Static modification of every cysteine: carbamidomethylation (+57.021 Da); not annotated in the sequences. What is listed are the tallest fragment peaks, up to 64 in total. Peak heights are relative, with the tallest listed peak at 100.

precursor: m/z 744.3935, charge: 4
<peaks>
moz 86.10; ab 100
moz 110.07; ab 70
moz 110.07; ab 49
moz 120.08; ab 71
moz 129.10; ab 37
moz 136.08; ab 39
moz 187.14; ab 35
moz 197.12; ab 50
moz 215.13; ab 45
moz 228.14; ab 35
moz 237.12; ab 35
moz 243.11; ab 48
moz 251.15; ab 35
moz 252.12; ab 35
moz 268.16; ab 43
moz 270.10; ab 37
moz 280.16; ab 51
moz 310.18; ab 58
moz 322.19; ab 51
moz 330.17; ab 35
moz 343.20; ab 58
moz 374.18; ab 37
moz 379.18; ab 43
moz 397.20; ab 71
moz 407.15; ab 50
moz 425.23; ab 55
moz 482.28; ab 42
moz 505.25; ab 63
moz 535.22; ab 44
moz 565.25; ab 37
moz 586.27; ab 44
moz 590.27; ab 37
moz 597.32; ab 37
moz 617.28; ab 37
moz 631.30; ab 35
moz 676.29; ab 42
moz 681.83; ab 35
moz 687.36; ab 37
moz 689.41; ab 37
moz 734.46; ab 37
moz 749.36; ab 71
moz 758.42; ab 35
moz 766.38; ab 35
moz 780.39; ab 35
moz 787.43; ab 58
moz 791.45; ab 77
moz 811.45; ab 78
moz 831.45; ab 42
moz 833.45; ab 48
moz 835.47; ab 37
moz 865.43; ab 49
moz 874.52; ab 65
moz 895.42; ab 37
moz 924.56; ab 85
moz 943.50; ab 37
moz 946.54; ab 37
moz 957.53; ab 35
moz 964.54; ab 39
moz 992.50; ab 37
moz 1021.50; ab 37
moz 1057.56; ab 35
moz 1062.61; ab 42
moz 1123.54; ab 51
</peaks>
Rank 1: GPDHQTILFNHGAVQNIAHLLTSLSYK
Match confidence: 90%
Other contenders: n/a
Theoretical neutral mass: 2973.5461 Da | Precursor mass error: -0.4 ppm | Bond coverage: 11 of 26 | Residues whose order the peaks leave open: G1-D3, H4-Q5, T6-I7, L8-F9, H11-N16, I17-L20, L21-T22, S23-L24
Labelled peaks:
<peaks>
moz 86.10; ab 100; ion imm. L/I
moz 110.07; ab 70; ion none
moz 110.07; ab 49; ion none
moz 120.08; ab 71; ion imm. F
moz 129.10; ab 37; ion y1-H2O+
moz 136.08; ab 39; ion imm. Y
moz 187.14; ab 35; ion none
moz 197.12; ab 50; ion none
moz 215.13; ab 45; ion none
moz 228.14; ab 35; ion none
moz 237.12; ab 35; ion none
moz 243.11; ab 48; ion none
moz 251.15; ab 35; ion none
moz 252.12; ab 35; ion none
moz 268.16; ab 43; ion none
moz 270.10; ab 37; ion b3+
moz 280.16; ab 51; ion none
moz 310.18; ab 58; ion y2+
moz 322.19; ab 51; ion none
moz 330.17; ab 35; ion none
moz 343.20; ab 58; ion none
moz 374.18; ab 37; ion none
moz 379.18; ab 43; ion none
moz 397.20; ab 71; ion y3+
moz 407.15; ab 50; ion none
moz 425.23; ab 55; ion none
moz 482.28; ab 42; ion none
moz 505.25; ab 63; ion b9++
moz 535.22; ab 44; ion b5+
moz 565.25; ab 37; ion none
moz 586.27; ab 44; ion none
moz 590.27; ab 37; ion none
moz 597.32; ab 37; ion y5+
moz 617.28; ab 37; ion none
moz 631.30; ab 35; ion none
moz 676.29; ab 42; ion none
moz 681.83; ab 35; ion none
moz 687.36; ab 37; ion none
moz 689.41; ab 37; ion none
moz 734.46; ab 37; ion none
moz 749.36; ab 71; ion b7+
moz 758.42; ab 35; ion none
moz 766.38; ab 35; ion none
moz 780.39; ab 35; ion none
moz 787.43; ab 58; ion none
moz 791.45; ab 77; ion none
moz 811.45; ab 78; ion y7+
moz 831.45; ab 42; ion none
moz 833.45; ab 48; ion none
moz 835.47; ab 37; ion none
moz 865.43; ab 49; ion b16++
moz 874.52; ab 65; ion none
moz 895.42; ab 37; ion none
moz 924.56; ab 85; ion none
moz 943.50; ab 37; ion b26+++
moz 946.54; ab 37; ion none
moz 957.53; ab 35; ion none
moz 964.54; ab 39; ion none
moz 992.50; ab 37; ion none
moz 1021.50; ab 37; ion none
moz 1057.56; ab 35; ion none
moz 1062.61; ab 42; ion none
moz 1123.54; ab 51; ion b10+
</peaks>

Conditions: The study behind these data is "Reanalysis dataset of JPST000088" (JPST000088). Taxonomy: Homo sapiens. Human dermal fibroblast proteome digested, analysed without prefractionation on a two-meter-long monolithic silica C18 capillary column coupled to a TripleTOF 5600; searched with ProteinPilot, X!Tandem and Comet at 1% FDR. The protease used was trypsin. The peptides were measured on TripleTOF 5600.